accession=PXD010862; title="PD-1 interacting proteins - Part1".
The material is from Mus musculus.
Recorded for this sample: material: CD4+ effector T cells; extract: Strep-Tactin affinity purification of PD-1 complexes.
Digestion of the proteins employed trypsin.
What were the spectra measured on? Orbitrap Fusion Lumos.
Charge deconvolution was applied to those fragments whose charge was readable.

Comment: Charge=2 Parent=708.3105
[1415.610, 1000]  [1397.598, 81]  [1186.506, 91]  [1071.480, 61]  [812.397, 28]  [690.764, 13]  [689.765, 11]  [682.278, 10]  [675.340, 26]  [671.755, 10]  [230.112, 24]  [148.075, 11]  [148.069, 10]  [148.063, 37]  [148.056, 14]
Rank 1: TQDSGDHGSQEVR (probable, 90%)
Modifications: none; Mass error: -0.6 ppm; Matched intensity: 86%; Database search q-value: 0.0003; Species: Mus musculus; Observed mass: 1414.606 Da
What each peak is: {"1415.610": "p", "1186.506": "y11", "1071.480": "y10", "812.397": "y7", "675.340": "y6", "230.112": "b2"}